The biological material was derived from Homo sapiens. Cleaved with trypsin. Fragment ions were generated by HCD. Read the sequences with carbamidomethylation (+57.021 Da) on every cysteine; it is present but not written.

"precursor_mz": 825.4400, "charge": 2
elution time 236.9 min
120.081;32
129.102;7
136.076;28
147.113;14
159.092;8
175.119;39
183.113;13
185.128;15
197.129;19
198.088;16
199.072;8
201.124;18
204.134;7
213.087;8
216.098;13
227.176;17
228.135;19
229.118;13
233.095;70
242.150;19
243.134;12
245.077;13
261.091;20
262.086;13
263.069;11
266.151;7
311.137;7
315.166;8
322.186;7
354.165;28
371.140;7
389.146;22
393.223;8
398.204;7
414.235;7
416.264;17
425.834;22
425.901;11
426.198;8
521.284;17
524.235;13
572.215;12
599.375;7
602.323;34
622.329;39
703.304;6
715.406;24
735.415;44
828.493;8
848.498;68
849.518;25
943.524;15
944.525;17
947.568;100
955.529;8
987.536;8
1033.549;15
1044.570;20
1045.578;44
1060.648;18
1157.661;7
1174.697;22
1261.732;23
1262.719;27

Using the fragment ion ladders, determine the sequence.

The precursor is at m/z 825.4400, its charge is 2+, and its neutral mass is 1648.865 Da.

Stepping through the y ions from the C-terminus, beginning from water plus a proton (19.018):
y1 175.119: +156.101 = R
y2 322.186: +147.067 = F
y3 393.223: +71.037 = A
y4 521.284: +128.061 = Q
y5 622.329: +101.045 = T
y6 735.415: +113.086 = L/I
y7 848.498: +113.083 = L/I
y8 947.568: +99.070 = V
y9 1060.648: +113.080 = L/I
y10 1174.697: +114.049 = N
y11 1261.732: +87.035 = S
Between the last y ion and the whole peptide (MH+): 388.14 = a gap that this step does not resolve

In the b series, reading runs from the N-terminus and begins at a proton (1.007):
b(n) 389.146: +388.139 = a gap that this step does not resolve
b(n) 703.304: +314.158 = maybe K + W; order not shown

That gives <gap 388.139>SNLVLLTQAFR; these steps do not settle the rest. I and L are not distinguished.

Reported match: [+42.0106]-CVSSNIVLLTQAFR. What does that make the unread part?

388.139 = [+42.0106]-C[+57.0215]VS (calculated 388.142)
Calculated mass 1648.861 Da; observed 1648.865 Da.

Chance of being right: 99%
Identified fragments:
- 120.081: immonium F
- 175.119: y1
- 227.176: LL internal
- 228.135: NI internal
- 315.166: SNI internal
- 322.186: y2
- 371.140: b3-H2O
- 389.146: b3
- 393.223: y3
- 414.235: SNIV internal
- 521.284: y4
- 572.215: b5-H2O
- 622.329: y5
- 703.304: b6
- 715.406: y13-H2O++
- 735.415: y6
- 848.498: y7
- 947.568: y8
- 1060.648: y9
- 1157.661: y10-NH3
- 1174.697: y10
- 1261.732: y11